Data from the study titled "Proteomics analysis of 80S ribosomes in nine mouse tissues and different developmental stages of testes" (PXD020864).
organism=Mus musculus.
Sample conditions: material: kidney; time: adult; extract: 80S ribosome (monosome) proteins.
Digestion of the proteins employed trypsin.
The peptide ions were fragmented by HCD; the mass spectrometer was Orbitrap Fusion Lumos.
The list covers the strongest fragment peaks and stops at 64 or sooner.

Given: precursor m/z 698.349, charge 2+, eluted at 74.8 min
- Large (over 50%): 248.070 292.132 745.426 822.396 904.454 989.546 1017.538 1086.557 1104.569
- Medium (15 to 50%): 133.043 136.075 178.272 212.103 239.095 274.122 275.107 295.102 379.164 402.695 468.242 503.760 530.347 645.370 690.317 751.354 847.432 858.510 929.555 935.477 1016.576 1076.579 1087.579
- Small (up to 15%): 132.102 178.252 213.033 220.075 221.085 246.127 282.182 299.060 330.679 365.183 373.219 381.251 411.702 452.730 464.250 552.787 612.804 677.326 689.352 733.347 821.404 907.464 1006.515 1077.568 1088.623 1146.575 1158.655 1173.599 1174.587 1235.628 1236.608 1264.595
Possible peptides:
  RFLLDSDGLSC[Carbamidomethyl]L - firm, 99%
Modifications: carbamidomethylation on C11; Monoisotopic mass: 1394.6864 Da; Backbone bonds with an ion: 7 of 11; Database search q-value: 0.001; From protein: Large ribosomal subunit protein mL46 (Mrpl46, Q9EQI8); Position in protein: 272-283; Order taken from the database: R1-L4, S6-D7
Ions assigned: y1 (132.102), y2 (292.132), y3 (379.164), b4 (530.347), b5 (645.370), b7 (847.432), b8 (904.454), b8 2+ (452.730), b9 (1017.538), b10 (1104.569), b10 2+ (552.787), b11 (1264.595), y2-H2O (274.122), b10-H2O (1086.557), a9 (989.546), a10 (1076.579), a11 (1236.608), precursor-H2O 2+ (689.352), imm. C(cam) (133.043)
Looks chimeric with: RYAIC[Carbamidomethyl]SALAASALPALVMSK, 3+, precursor 698.38. Ions: y3 (365.183), y4 (464.250), y7 (745.426), b6 (751.354), b7 (822.396), y8 (858.510), y9 (929.555), b8 (935.477), b9 (1006.515), y10 (1016.576), y12 (1158.655), b12 (1235.628)